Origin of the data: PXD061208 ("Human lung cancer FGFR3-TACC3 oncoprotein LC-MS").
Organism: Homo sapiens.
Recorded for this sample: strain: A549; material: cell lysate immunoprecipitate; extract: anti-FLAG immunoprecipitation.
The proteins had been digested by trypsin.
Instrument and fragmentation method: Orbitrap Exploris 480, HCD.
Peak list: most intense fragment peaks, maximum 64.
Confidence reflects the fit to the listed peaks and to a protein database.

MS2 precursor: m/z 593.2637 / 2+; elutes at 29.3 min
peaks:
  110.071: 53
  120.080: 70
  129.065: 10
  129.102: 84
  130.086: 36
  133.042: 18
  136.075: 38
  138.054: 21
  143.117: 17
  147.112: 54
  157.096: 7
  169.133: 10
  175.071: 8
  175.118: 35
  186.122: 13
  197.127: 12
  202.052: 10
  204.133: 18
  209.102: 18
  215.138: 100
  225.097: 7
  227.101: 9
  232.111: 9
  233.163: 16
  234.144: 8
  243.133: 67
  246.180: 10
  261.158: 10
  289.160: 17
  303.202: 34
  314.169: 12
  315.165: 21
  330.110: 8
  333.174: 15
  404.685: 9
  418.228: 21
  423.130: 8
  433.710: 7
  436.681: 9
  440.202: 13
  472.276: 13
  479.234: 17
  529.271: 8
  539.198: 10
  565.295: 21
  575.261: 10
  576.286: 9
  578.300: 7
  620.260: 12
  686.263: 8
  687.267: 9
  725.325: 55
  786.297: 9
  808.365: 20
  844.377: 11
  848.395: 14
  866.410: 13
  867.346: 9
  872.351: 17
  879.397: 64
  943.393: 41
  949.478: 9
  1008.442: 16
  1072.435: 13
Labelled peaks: 147.11 y(1), 246.18 y(2), 303.20 y(3), 418.23 y(4), 565.30 y(5), 725.33 y(6), 872.35 y(7), 436.68 y(7)^2, 943.39 y(8), 1072.44 y(9), 243.13 b(2), 314.17 b(3), 129.10 y(1)-H2O, 130.09 y(1)-NH3, 808.37 y(7)-CH4SO, 404.69 y(7)-CH4SO^2, 879.40 y(8)-CH4SO, 1008.44 y(9)-CH4SO, 215.14 a(2), 157.10 internal-GV, 423.13 internal-C(+57.02)FD, 120.08 imm. F, 133.04 imm. C(cam)
Candidate: LEAM(+15.99)C(+57.02)FDGVK, 99%
Modified residues: oxidation on M4 and carbamidomethylation on C5 | Molecular formula: C50H80N12O17S2 | Calculated monoisotopic mass: 1184.5206 Da | Precursor error: -6.5 ppm | Cleavages seen: 9 of 9 | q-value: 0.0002 | Protein match: Eukaryotic translation initiation factor 1A, X-chromosomal (EIF1AX, P47813) | Residues: 47-56 | Protein's organism: Homo sapiens | Observed mass: 1184.513 Da | Order taken from the database: none